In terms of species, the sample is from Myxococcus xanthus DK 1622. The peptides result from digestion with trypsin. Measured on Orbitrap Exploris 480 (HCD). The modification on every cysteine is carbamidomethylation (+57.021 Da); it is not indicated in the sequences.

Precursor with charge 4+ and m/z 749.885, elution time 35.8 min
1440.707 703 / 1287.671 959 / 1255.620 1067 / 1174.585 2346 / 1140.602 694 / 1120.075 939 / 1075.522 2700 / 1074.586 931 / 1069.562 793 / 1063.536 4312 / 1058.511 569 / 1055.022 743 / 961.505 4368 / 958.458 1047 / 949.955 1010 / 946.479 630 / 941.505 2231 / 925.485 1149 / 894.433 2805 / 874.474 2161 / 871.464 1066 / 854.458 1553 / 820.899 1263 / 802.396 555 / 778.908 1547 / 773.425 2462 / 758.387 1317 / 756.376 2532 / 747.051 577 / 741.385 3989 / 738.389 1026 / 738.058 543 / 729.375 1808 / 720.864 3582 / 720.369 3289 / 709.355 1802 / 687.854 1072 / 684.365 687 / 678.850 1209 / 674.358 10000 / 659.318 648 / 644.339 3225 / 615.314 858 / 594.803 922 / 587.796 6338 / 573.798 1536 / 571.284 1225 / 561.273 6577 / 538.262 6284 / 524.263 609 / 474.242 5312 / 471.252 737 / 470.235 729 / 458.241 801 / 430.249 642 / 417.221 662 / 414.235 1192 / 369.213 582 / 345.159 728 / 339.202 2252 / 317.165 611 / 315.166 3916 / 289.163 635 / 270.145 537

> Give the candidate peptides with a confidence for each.
* SNLVGMGVLPLQFEAGQDAQSLGLTGHEK (prob. 0.99)

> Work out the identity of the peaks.
y20++ = 1063.54 | y7 = 741.39 | b3 = 315.17 | y14++ = 720.86 | y17++ = 894.43 | y15++ = 756.38 | internal PLQ = 339.20 | y9 = 941.51 | y20+++ = 709.36 | b8 = 758.39 | y16++ = 820.90 | y5 = 571.28 | b4 = 414.24 | y12 = 1255.62 | b9 = 871.46 | y18++ = 958.46 | y18-NH3++ = 949.96 | y21++ = 1120.08 | internal PLQFE = 615.31 | y10 = 1069.56 | y20-NH3++ = 1055.02 | b5 = 471.25 | y4 = 470.24 | internal VGMG = 345.16 | y14 = 1440.71 | y11 = 1140.60 | y6 = 684.37 | b7 = 659.32 | y21+++ = 747.05
Further peaks fit a co-eluting peptide: VGDPQQHALEVLSTVLSGQGGR, charge 3, m/z 750.06; its peaks: y3 = 289.16 | y4 = 417.22 | y5 = 474.24 | y6 = 561.27 | y7 = 674.36 | y8 = 773.43 | y9 = 874.47 | b9 = 946.48 | y10 = 961.51 | y11 = 1074.59 | b10 = 1075.52 | b11 = 1174.59 | b12 = 1287.67